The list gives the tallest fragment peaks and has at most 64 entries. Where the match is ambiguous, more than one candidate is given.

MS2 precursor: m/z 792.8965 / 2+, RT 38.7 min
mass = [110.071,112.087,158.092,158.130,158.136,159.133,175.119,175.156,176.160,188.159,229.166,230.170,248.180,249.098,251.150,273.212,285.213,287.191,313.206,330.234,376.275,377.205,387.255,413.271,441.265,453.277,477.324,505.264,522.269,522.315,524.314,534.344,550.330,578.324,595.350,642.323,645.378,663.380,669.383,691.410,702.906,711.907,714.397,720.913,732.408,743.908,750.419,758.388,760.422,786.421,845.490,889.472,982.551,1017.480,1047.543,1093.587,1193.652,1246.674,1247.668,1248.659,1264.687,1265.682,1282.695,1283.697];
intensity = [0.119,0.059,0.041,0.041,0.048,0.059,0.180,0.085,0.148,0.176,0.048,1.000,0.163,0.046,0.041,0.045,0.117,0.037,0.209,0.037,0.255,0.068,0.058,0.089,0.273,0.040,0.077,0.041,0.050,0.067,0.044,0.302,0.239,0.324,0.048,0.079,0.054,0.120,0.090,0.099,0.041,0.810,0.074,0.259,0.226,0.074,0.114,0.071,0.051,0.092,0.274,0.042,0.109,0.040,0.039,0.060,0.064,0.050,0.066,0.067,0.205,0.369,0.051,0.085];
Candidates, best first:
1) [TMT6plex]-M[Oxidation]QHLS[Phospho]EGTK[TMT6plex] (very high, 99%)
PTMs: a TMT 6/10/11-plex tag on the N-terminus, oxidation on M1, phosphorylation on S5 and a TMT 6/10/11-plex tag on K9
Formula: C58[13C]8H112N15[15N]2O23PS
Theoretical neutral mass: 1583.7784 Da
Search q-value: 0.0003
From protein: Acyl-CoA-binding domain-containing protein 5 (ACBD5, Q5T8D3)
Position in protein: 414-422
Protein's organism: Homo sapiens
Peak annotations:
ion	m/z
immonium H	110.071
cleaved tag	230.170
y1	376.275
b1	377.205
b2-CH4SO	441.265
y2	477.324
b2	505.264
y3	534.344
b3-CH4SO	578.324
b3	642.323
y4-H2O	645.378
y4	663.380
b4-CH4SO	691.410
y5-H3PO4	732.408
prec-H3PO4^2	743.908
y6-H3PO4	845.490
y7-H3PO4	982.551

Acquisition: organism=Homo sapiens. Sample conditions: strain: KKU-100; material: biliary tract cancer cells; extract: IMAC phosphopeptide enrichment. The protease here was trypsin. Which instrument? Q Exactive.